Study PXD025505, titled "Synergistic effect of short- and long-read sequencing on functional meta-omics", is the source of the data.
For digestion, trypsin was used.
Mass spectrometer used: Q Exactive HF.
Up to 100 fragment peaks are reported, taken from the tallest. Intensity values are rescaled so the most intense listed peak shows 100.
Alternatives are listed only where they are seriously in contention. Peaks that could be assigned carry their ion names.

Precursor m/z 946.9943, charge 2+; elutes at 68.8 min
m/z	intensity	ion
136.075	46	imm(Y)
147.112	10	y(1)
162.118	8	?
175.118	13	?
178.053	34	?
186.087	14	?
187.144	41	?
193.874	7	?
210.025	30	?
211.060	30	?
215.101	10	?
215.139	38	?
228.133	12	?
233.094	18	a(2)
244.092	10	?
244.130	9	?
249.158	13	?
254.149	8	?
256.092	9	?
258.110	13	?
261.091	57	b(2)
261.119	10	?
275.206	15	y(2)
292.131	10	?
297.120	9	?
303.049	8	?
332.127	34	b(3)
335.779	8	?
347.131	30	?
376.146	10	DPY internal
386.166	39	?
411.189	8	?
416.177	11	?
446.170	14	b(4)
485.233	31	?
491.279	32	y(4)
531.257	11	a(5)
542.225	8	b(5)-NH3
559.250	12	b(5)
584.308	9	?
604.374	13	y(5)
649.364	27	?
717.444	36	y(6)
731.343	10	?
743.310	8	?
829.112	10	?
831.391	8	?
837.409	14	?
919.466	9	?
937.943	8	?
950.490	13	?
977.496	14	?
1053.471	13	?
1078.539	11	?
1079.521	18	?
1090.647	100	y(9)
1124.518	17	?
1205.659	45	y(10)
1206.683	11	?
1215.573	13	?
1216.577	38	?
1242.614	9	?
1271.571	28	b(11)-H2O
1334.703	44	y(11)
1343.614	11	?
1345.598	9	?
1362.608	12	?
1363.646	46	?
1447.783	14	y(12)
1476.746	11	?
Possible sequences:
- MEANLEDPYILITDKK [0.90]
PTMs: none | Formula: C84H137N19O28S | Monoisotopic mass: 1891.9601 Da | Intensity explained: 40% | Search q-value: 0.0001